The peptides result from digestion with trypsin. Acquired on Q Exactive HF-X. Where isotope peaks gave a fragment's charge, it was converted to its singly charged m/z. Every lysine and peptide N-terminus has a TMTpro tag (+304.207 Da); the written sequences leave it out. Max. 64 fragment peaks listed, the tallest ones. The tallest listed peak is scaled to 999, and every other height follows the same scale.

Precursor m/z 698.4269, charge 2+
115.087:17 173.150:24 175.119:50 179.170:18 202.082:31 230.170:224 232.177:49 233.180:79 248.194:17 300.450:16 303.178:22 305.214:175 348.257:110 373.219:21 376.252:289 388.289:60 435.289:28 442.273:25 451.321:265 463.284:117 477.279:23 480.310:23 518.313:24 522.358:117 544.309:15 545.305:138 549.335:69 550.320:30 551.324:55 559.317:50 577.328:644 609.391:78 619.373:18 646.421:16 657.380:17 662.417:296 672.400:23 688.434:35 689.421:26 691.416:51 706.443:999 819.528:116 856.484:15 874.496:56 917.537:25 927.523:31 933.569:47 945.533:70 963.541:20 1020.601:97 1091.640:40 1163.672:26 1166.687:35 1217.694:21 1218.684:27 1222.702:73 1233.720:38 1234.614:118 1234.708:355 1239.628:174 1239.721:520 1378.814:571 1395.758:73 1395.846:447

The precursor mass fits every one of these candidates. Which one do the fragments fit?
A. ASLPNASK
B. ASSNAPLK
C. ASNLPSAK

Result: C, ASNLPSAK. Matched b and y ions per candidate: 7 for A, 7 for B and 12 for C.

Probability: 99%
Matched peaks: 706.443 -> y4 | 577.328 -> b3 | 1395.846 -> parent | 376.252 -> b1 | 451.321 -> y1 | 305.214 -> cleaved tag | 522.358 -> y2 | 463.284 -> b2 | 819.528 -> y5 | 348.257 -> a1 | 1020.601 -> y7 | 609.391 -> y3 | 945.533 -> b7 | 549.335 -> a3 | 874.496 -> b6 | 559.317 -> b3-H2O | 933.569 -> y6 | 688.434 -> y4-H2O | 927.523 -> b7-H2O | 202.082 -> internal-SN | 435.289 -> a2 | 689.421 -> parent-H2O++ | 917.537 -> a7 | 672.400 -> b4-H2O | 856.484 -> b6-H2O